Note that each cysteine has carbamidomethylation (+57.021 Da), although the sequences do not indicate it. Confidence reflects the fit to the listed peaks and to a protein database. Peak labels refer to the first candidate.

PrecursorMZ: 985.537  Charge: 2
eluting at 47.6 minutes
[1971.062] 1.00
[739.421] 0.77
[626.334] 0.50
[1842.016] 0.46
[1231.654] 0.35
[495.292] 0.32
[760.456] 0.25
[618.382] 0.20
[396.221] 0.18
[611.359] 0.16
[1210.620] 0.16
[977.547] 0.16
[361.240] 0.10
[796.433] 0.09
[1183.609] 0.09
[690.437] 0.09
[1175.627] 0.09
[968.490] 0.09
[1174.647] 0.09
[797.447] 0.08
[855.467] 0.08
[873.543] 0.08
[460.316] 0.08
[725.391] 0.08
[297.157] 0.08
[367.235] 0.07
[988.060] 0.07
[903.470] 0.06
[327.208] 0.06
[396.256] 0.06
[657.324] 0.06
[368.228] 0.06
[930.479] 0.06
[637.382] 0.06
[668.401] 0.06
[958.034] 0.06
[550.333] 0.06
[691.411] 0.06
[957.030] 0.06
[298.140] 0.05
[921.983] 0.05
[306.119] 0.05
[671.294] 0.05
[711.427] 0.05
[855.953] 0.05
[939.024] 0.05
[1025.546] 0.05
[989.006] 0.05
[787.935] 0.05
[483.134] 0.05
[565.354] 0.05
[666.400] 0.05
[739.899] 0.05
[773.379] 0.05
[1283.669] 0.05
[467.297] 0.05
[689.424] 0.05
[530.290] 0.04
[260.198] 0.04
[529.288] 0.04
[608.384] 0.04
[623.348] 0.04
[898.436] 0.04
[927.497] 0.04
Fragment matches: y2 +IK at 260.198 | y3 +T at 361.240 | y4 +V at 460.316 | y6 +GT at 618.382 | y7 +A at 689.424 | y8 +A at 760.456 | y9 +I at 873.543 | y12 +GDE at 1174.647 | y13 +G at 1231.654 | y16^2+ +VML at 787.935 | y19 +PAV at 1842.016 | y20^2+ +A at 957.030 | b4 at 297.157 | b5 +V at 396.221 | b6 +V at 495.292 | b7 +M at 626.334 | b8 +L at 739.421 | b9 +G at 796.433 | b11 +GD at 968.490 | b13 +EI at 1210.620 | a5 at 368.228 | a6 at 467.297 | a8 at 711.427 | PAVV internal at 367.235 | PAVVML internal at 611.359
Match: GAPAVVMLGGDEIAAGTVTIK (0.99)
PTMs: none | Elemental formula: C86H148N22O28S | Intensity explained: 57% | Protein's organism: Caulobacter vibrioides | Observed mass: 1969.059 Da | Order not fixed by the main ion series: P3-A4, G10-D11, G16-T17, I20-K21

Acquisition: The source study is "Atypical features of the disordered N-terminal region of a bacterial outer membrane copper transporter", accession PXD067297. Species of origin: Caulobacter vibrioides NA1000. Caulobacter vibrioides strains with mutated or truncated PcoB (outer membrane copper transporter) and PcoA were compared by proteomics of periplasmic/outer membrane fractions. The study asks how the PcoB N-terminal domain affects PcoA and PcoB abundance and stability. Recorded for this sample: strain: NA1000; medium: PYE. Proteins were proteolysed with trypsin. Acquisition instrument: timsTOF Pro.